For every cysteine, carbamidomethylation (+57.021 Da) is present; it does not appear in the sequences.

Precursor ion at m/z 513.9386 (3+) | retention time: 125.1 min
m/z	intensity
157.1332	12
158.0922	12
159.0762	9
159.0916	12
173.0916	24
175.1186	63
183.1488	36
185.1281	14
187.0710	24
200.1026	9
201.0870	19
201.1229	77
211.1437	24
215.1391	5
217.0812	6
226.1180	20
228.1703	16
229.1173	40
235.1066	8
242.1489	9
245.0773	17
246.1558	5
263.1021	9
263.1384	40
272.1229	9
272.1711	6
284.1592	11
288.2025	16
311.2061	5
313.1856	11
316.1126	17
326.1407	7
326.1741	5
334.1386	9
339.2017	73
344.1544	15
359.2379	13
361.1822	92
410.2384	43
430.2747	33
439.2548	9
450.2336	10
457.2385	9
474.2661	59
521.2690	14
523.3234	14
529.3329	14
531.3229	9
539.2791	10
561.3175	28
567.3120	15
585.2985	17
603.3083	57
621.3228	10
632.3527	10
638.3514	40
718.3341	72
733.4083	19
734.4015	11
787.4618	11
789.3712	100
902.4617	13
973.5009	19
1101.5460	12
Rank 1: VEPLQALADELGER (confidence 99%)
Modified residues: none; Molecular formula: C66H110N18O24; Error: -0.0 ppm; Cleavages seen: 11 of 13; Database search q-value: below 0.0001; Protein match: 3-oxoacyl-[acyl-carrier-protein] reductase (fabG, Q5LR56); Residues whose order the peaks leave open: V1-E2, G12-E13
Marked peaks: int. AL-28 157.1332, y1-17 158.0922, int. AD-28 159.0762, y1 175.1186, int. PL-28 183.1488, int. AL 185.1281, int. AD 187.0710, int. QA 200.1026, a2 201.1229, int. PL 211.1437, int. DE-28 217.0812, b2 229.1173, int. LQ 242.1489, int. DE 245.0773, int. LQA 313.1856, b3 326.1741, int. PLQ 339.2017, y3-17 344.1544, y3 361.1822, int. PLQA 410.2384, b4 439.2548, y4-17 457.2385, y4 474.2661, int. PLQAL 523.3234, b5 567.3120, y5-18 585.2985, y5 603.3083, b6-17 621.3228, b6 638.3514, y6 718.3341, b7-17 734.4015, y7 789.3712, y8 902.4617, y9 973.5009, y10 1101.5460
Looks chimeric with: AEDFAAAMTAMAALR, charge 3, m/z 513.91; its peaks: b2 201.0870, y2 288.2025, b3 316.1126, y3 359.2379, y4 430.2747, y5 561.3175, y6 632.3527

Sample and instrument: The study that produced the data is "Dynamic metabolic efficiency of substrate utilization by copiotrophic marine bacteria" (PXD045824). The study's record names Alteromonas macleodii and Ruegeria pomeroyi DSS-3. Experimental condition: strain: DSS-3; material: cells; medium: acetate. The peptides result from digestion with trypsin. Acquisition was done on Orbitrap Fusion.